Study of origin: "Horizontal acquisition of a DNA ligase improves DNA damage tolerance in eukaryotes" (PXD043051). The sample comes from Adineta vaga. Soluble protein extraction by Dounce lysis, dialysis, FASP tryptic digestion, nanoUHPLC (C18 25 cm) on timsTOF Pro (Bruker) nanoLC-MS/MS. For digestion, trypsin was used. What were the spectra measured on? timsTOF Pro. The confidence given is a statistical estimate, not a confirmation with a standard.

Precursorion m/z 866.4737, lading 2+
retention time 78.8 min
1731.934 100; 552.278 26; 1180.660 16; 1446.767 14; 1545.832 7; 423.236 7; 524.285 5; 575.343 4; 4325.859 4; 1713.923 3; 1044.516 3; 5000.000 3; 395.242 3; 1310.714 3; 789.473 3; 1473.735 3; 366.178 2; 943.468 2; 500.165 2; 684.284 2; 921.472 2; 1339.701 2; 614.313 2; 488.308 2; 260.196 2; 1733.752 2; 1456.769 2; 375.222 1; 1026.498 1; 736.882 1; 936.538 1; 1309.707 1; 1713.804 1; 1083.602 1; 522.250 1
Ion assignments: 260.196 (y_2 +IK) | 375.222 (y_3 +D) | 488.308 (y_4 +L) | 575.343 (y_5 +S) | 789.473 (y_7 +TL) | 395.242 (y_7^2) | 936.538 (y_8 +F) | 1083.602 (y_9 +F) | 1180.660 (y_10 +P) | 1309.707 (y_11 +E) | 1446.767 (y_12 +H) | 1545.832 (y_13 +V) | 423.236 (b_4) | 552.278 (b_5 +E) | 943.468 (b_8 +PFF) | 1044.516 (b_9 +T) | 736.882 (b_13^2) | 1026.498 (b_9-18) | 1339.701 (b_12-18) | 524.285 (a_5) | 1731.934 (prec) | 366.178 (int. VHE)
Proposed peptides:
- SVVHEPFFTLSLDIK 0.99
Modifications: none | Molecular formula: C82H126N18O23 | Theoretical neutral mass: 1730.9243 Da | Precursor mass error: +4.9 ppm | Explained intensity: 88% | Cleavages seen: 12 of 14 | Order not fixed by the main ion series: S1-V2, I14-K15